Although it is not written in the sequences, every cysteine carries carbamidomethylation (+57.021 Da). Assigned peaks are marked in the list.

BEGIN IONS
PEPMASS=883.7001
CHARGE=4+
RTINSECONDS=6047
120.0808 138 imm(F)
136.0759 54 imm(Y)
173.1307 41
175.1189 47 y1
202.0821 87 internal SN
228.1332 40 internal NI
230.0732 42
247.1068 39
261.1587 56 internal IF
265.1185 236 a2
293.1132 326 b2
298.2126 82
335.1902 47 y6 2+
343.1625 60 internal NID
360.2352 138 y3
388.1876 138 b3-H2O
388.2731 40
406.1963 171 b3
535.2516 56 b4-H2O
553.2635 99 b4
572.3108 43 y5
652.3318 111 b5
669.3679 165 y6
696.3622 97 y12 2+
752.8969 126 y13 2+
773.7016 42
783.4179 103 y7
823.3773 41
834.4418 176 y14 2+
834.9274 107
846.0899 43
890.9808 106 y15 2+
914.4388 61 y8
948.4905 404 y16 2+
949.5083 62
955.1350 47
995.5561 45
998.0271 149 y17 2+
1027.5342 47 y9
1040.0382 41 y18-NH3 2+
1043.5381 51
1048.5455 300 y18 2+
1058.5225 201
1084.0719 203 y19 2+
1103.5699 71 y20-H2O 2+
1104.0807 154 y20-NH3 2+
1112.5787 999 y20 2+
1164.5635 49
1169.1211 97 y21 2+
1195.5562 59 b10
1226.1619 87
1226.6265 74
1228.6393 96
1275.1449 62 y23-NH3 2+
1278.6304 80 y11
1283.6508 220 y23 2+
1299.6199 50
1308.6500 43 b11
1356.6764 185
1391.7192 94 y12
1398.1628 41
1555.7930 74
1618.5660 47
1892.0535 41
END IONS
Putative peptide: EYIFVSNIDNLGATVDLYILNHLMNPPN[+0.9840]GKR
Posterior probability: 99%
Alternatives: -
Modifications: deamidation on N28
Molecular formula: C159H247N41O48S
Calculated monoisotopic mass: 3530.7868 Da
Precursor error: -4.4 ppm
Explained intensity: 78%
Protein: UTP--glucose-1-phosphate uridylyltransferase (UGP2, Q16851)
Taxon: Homo sapiens
Residues whose order the peaks leave open: E1-Y2, S6-I8, D9-N10, N21-H22, P27-N28, G29-K30

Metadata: The sample was obtained from Homo sapiens. Cleavage enzyme: trypsin. The experiment used HCD for fragmentation.